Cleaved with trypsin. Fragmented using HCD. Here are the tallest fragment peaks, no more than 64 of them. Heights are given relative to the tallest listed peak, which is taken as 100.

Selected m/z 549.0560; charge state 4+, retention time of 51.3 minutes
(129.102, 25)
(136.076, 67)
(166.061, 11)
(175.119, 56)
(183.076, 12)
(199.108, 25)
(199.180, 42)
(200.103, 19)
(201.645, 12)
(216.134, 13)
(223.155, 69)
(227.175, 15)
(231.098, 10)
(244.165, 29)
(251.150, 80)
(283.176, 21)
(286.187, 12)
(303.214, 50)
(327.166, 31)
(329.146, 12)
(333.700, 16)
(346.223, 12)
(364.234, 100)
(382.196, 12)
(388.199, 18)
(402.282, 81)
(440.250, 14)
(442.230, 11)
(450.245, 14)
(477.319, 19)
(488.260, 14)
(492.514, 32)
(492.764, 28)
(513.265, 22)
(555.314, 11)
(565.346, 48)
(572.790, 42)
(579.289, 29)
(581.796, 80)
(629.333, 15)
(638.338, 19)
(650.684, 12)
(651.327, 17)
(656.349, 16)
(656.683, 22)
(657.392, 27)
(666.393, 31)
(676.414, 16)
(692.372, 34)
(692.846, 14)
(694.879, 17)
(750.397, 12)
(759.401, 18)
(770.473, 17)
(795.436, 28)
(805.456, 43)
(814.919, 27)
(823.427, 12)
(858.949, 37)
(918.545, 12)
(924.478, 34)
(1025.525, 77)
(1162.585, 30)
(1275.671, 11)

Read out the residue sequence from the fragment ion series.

Converting the precursor at m/z 549.0560 (4+) to neutral mass gives 2192.195 Da.

Start at 19.018 (water plus a proton) and follow the y series from the C-terminus:
y1 175.119: +156.101 = R
y2 303.214: +128.095 = K
y3 402.282: +99.068 = V
y4 565.346: +163.064 = Y
y5 666.393: +101.047 = T
y6 795.436: +129.043 = E
y7 924.478: +129.042 = E
y8 1025.525: +101.047 = T
y9 1162.585: +137.060 = H
y10 1275.671: +113.086 = L/I
Delta mass, final y ion to intact peptide (MH+): 917.53 = a stretch that the mass alone does not identify

b series, read from the N-terminus, starting from a proton (1.007):
b2 227.175: +226.168 = possibly L/I + L/I
b3 364.234: +137.059 = H
b4 477.319: +113.085 = L/I
b6 676.414: +199.095 = a gap that could be A + Q
b7 805.456: +129.042 = E
b8 918.545: +113.089 = L/I

Sequence with mass gaps: <226.168>HL<199.095>ELLHTEETYVKR. Leu and Ile weigh the same, so both are written L.

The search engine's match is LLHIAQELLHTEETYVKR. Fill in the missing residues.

226.168 = LL (calculated 226.168)
199.095 = AQ (calculated 199.096)
The peptide's calculated mass is 2192.195 Da.

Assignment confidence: very high
Interpreted peaks: [(136.076, "Y immonium"), (175.119, "y1"), (199.180, "a2"), (200.103, "internal AQ"), (201.645, "y3^2"), (223.155, "internal LH-28"), (227.175, "b2"), (231.098, "internal TE"), (251.150, "internal LH"), (283.176, "y4^2"), (286.187, "y2-17"), (303.214, "y2"), (329.146, "internal AQE"), (333.700, "y5^2"), (346.223, "b3-18"), (364.234, "b3"), (388.199, "y9^3"), (402.282, "y3"), (442.230, "internal IAQE"), (450.245, "internal HIAQ"), (477.319, "b4"), (492.514, "y16^4"), (492.764, "y16^4 iso1"), (513.265, "y8^2"), (565.346, "y4"), (572.790, "y9-18^2"), (581.796, "y9^2"), (629.333, "y10-18^2"), (638.338, "y10^2"), (656.349, "y16^3"), (656.683, "y16^3 iso1"), (666.393, "y5"), (676.414, "b6"), (694.879, "y11^2"), (750.397, "y12-18^2"), (759.401, "y12^2"), (795.436, "y6"), (805.456, "b7"), (814.919, "y13-17^2"), (823.427, "y13^2"), (858.949, "y14^2"), (918.545, "b8"), (924.478, "y7"), (1025.525, "y8"), (1162.585, "y9"), (1275.671, "y10")]